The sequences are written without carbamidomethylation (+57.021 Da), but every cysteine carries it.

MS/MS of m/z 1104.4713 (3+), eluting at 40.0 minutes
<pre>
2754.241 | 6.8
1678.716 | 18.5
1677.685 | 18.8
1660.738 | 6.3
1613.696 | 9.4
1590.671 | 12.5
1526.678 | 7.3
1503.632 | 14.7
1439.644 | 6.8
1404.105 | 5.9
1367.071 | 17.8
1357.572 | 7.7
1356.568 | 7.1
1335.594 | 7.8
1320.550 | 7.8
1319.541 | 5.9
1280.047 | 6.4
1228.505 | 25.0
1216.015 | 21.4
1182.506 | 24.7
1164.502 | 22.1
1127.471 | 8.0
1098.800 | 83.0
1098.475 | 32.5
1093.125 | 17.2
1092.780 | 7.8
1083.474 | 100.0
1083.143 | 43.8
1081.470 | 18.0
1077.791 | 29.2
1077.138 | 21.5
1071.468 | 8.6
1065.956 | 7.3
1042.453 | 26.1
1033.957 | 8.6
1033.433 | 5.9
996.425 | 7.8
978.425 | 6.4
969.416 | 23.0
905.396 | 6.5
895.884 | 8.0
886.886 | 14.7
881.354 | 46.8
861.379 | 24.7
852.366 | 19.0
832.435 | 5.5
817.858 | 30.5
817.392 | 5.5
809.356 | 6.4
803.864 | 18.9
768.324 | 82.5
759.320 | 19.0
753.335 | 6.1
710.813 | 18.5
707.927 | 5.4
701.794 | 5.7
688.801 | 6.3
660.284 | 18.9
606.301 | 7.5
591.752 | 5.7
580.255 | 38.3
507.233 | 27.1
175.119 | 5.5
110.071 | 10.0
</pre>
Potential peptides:
- RGHNDGEDSLTHTDVSSFQTMDQM[Oxidation]VSNMR (high)
Modified residues: oxidation on M24
Formula: C131H207N43O52S3
Calculated monoisotopic mass: 3310.4037 Da
Precursor error: -3.5 ppm
Share of listed intensity explained: 80%
From protein: Myeloid leukemia factor 1 (MLF1, P58340)
Species: Homo sapiens
Order not shown by the fragments: R1-D5, G6-D8, S9-L10, S26-M28
Fragment matches: imm H at 110.07 | y1 at 175.12 | y4 at 507.23 | b5 at 580.26 | b11^2 at 591.75 | y5 at 606.30 | b12^2 at 660.28 | b13^2 at 710.81 | y6 at 753.34 | b14-H2O^2 at 759.32 | b14^2 at 768.32 | b15-NH3^2 at 809.36 | y7-CH4SO at 817.39 | b15^2 at 817.86 | b16-H2O^2 at 852.37 | b16^2 at 861.38 | b8 at 881.35 | b17-H2O^2 at 895.88 | b18-H2O^2 at 969.42 | b18^2 at 978.43 | y8 at 996.43 | b19-H2O^2 at 1033.43 | b19-NH3^2 at 1033.96 | b19^2 at 1042.45 | b10 at 1081.47 | precursor-CH4SO^3 at 1083.14 | precursor-CH4SO^3+i at 1083.47 | precursor-H2O^3 at 1098.48 | precursor-NH3^3 at 1098.80 | y9 at 1127.47 | b11-H2O at 1164.50 | b11 at 1182.51 | b22^2 at 1216.02 | y10 at 1228.51 | b23^2 at 1280.05 | y11 at 1356.57 | y24-H2O^2 at 1357.57 | y12-CH4SO at 1439.64 | y12 at 1503.63 | y13-CH4SO at 1526.68 | y13 at 1590.67 | y14-CH4SO at 1613.70 | y14 at 1677.69

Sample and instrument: The sample was taken from Homo sapiens. The digesting enzyme was trypsin. Fragmentation was done with HCD.